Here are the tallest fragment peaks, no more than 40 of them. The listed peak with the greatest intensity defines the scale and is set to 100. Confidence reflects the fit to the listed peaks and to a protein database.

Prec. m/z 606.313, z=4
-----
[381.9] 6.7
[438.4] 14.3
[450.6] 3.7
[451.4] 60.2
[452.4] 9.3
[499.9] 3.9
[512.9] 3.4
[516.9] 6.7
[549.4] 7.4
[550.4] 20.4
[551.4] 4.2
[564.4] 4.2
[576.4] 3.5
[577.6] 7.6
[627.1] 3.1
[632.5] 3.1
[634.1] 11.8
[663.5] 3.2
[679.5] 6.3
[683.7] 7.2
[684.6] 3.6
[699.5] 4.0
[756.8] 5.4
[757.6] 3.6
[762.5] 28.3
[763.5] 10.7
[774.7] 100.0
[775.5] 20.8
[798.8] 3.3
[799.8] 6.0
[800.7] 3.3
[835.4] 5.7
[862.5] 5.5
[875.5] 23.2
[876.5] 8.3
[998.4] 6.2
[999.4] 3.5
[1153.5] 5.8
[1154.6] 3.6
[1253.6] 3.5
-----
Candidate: [+304.2054]-AAEEGIPAFTC[+57.0215]EEYVK[+304.2054]
Confidence: very likely
Runners-up: none close
Monoisotopic mass: 2421.2347 Da
Backbone bonds with an ion: 5 of 15
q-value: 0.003
Protein: DIS3 homolog, exosome endoribonuclease and 3'-5' exoribonuclease (Dis3, F7EPZ4)
Location: 252-267
Observed mass: 2421.223 Da
Stretches of unproven order: A1-E3, E4-G5, P7-Y14
Peak assignments:
ion	m/z
b6++	438.4
y1	451.4
y1 isotope	452.4
y2	550.4
y2 isotope	551.4
b3	576.4
b5	762.5
b5 isotope	763.5
y10++	774.7
b6	875.5
b6 isotope	876.5

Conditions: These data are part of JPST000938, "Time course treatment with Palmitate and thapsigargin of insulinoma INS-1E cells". Organism of origin: Rattus rattus. Recorded for this sample: material: INS-1E insulinoma cells; strain: INS-1E. Protein digestion was performed with trypsin. Run on LTQ Orbitrap Velos, fragmented with CID. Expect fragment mass errors of up to 0.5 m/z.